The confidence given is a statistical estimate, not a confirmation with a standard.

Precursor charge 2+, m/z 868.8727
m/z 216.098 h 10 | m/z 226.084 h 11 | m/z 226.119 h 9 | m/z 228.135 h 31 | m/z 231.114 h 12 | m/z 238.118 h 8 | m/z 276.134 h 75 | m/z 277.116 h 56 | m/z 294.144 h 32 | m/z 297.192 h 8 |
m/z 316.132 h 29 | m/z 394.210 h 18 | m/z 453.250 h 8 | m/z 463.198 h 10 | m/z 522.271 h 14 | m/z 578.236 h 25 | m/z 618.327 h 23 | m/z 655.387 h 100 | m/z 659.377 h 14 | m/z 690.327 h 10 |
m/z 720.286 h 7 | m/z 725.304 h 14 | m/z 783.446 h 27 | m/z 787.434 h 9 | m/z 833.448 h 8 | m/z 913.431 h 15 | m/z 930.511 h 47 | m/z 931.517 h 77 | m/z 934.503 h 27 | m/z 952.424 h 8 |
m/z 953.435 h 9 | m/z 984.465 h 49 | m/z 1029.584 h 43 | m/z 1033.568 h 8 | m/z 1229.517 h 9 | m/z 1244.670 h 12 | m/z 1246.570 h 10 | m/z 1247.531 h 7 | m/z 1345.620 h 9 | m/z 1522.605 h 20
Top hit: FDPAM[+15.9949]FNIS[+79.9663]PGAVQF - 90%
Elemental formula: C77H110N17O25PS
Theoretical neutral mass: 1735.7317 Da
Precursor mass error: -0.5 ppm
Bond coverage: 5 of 14
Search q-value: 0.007
Protein: NudC domain-containing protein 3 (NUDCD3, Q8IVD9)
Neutral mass: 1735.731 Da
Order taken from the database: F1-M5, N7-I8, P10-V13, Q14-F15
Peak identities: 276.134: y2-H2O+; 277.116: y2-NH3+; 294.144: y2+; 578.236: b5+; 618.327: y6+; 725.304: b6+; 1246.570: b12-H3PO4+; 1345.620: b13-H3PO4+; 953.435: b8+ isotope; 952.424: b8+

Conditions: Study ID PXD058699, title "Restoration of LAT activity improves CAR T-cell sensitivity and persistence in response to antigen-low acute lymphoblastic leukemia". Organism of origin: Homo sapiens. The digesting enzyme was trypsin. Acquisition was done on Q Exactive HF-X. Note that fragments of known charge are reported as if singly charged.